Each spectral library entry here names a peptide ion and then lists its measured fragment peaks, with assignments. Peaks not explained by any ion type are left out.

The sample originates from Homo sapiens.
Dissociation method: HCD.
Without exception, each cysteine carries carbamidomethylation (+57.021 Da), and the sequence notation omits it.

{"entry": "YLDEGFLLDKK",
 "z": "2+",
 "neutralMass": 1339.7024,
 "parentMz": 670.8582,
 "mz": [136.076,249.160,1064.562,820.495,275.208,129.102,277.154,392.181,949.540,390.233,616.401,147.113,503.320,763.471,589.328,931.524,532.784,449.167,245.077,120.081,1046.552,130.086,318.182,257.197,1177.657,302.099,466.267,244.130,342.202,201.123,229.119,227.175,334.140,217.084,475.273,431.267,489.269,205.096,177.102],
 "intensity": [100,92,60,27,25,19,18,14,13,13,12,10,9,8,8,8,7,7,7,6,6,6,6,6,5,5,3,3,3,3,2,2,2,2,2,2,2,1,1],
 "annotation": ["immonium Y","a2","y9","y7","y2","y1-H2O","b2","b3","y8","y3","y5","y1","y4","y6","y10(2+)","y8-H2O","y9(2+)","internal DEGF","internal DE","immonium F","y9-H2O","y1-NH3","internal GFL","y2-H2O","y10","internal DEG","y8-H2O(2+)","internal DK","internal LLD","internal LD-CO","internal LD","internal LL","internal EGF","internal DE-CO","y8(2+)","internal GFLL","internal FLLD","internal GF","internal GF-CO"]}
Probability correct: 99%

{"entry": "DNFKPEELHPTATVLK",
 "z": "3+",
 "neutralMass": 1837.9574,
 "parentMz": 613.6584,
 "mz": [129.102,729.450,230.077,667.869,147.113,130.086,973.460,260.197,276.171,606.288,365.229,1110.520,740.857,469.230,251.150,555.764,356.144,201.123,632.401,781.386,377.145,202.082,371.191,690.328,199.108,171.113,227.102,213.051,583.345,531.352,242.186,173.129,433.760,790.386,575.321,270.145,183.113],
 "intensity": [100,95,58,57,45,32,22,22,19,18,15,14,13,12,11,11,11,10,10,9,9,8,8,7,7,7,7,6,6,6,6,6,6,5,5,5,5],
 "annotation": ["y1-H2O","y7","b2","y12(2+)","y1","y1-NH3","b8","y2","internal FK","internal PEELH","y7(2+)","b9","b13(2+)","internal PEEL","internal LH","b9(2+)","internal PEE","internal TV","y6","b14-H2O(2+)","b3","a2","internal PTAT","b12(2+)","internal PT","internal PT-CO","internal PE","b2-NH3","internal PTATVL","y5","y2-H2O","internal TV-CO","y8(2+)","b14(2+)","y15(3+)","internal PTA","internal TV-H2O"]}
Probability correct: 99%

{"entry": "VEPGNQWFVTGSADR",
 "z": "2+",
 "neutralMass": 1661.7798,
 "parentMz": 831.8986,
 "mz": [852.425,606.284,717.841,1038.499,705.350,505.237,175.120,269.124,709.331,397.183,201.123,1337.610,1434.663,155.082,229.118,120.081],
 "intensity": [100,79,78,68,56,39,39,34,34,30,12,9,8,7,6,4],
 "annotation": ["y8","y6","y13(2+)","y9","y7","y5","y1","internal PGN","y13-NH3(2+)","internal PGNQ","a2","y12","y13","internal PG","b2","immonium F"]}
Probability correct: 99%

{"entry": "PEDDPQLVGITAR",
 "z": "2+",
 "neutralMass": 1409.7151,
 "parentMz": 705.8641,
 "mz": [954.571,457.155,517.309,616.376,1184.625,227.102,199.107,342.129,729.460,1069.597,1313.670,347.203,857.516,226.118,477.789,795.349,339.202,439.146,175.119,894.417,682.265,438.270,937.550,767.357,840.488,460.287,664.258,360.102,696.857,554.209,246.155,342.092,456.172,469.276,777.342,330.176,1295.647,936.557],
 "intensity": [100,51,32,24,21,19,19,16,16,10,10,9,7,7,6,6,6,4,4,4,3,3,3,2,2,2,2,2,2,2,2,1,1,1,1,1,1,1],
 "annotation": ["y9","b4","y5","y6","y11","b2","a2","b3","y7","y10","y12","y3","y8","internal PQ","y9(2+)","b7","internal PQL","b4-H2O","y1","b8","b6","internal PQLV","y9-NH3","a7","y8-NH3","y4","b6-H2O","internal EDD","prec-H2O(2+)","b5","y2","internal EDD-H2O","internal DDPQ","y9-NH3(2+)","b7-H2O","y3-NH3","y12-H2O","y9-H2O"]}
Probability correct: 99%

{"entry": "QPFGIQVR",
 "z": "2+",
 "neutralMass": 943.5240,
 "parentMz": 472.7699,
 "mz": [463.763,719.419,120.081,572.351,402.245,208.108,175.119,209.092,515.330,413.181,274.187,356.160,205.097,653.339,257.161,158.092,360.213,384.236,555.324,752.409,525.281,816.477,408.740,299.171,177.102],
 "intensity": [100,69,58,52,46,34,20,18,16,15,10,7,6,5,5,4,4,3,3,3,3,3,3,2,2],
 "annotation": ["prec-H2O(2+)","y6","immonium F","y5","y3","b2-H2O","y1","b2-NH3","y4","b4-NH3","y2","b3-NH3","internal FG","b6-H2O","y2-NH3","y1-NH3","y6(2+)","y3-H2O","y5-NH3","b7-H2O","b5-H2O","y7","y7(2+)","internal GIQ","internal FG-CO"]}
Probability correct: 99%

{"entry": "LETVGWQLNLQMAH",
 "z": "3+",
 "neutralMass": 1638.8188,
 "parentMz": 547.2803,
 "mz": [215.139,156.077,243.134,159.092,713.342,826.426,227.114,358.155,469.187,344.182,599.298,244.109,326.175,201.124,486.211,110.071,173.129],
 "intensity": [100,95,81,73,65,65,60,36,34,29,28,26,19,18,16,11,10],
 "annotation": ["a2","y1","b2","immonium W","y6","y7","y2","y3","y4-NH3","b3","y5","internal GW","b3-H2O","internal TV","y4","immonium H","internal TV-CO"]}
Probability correct: 99%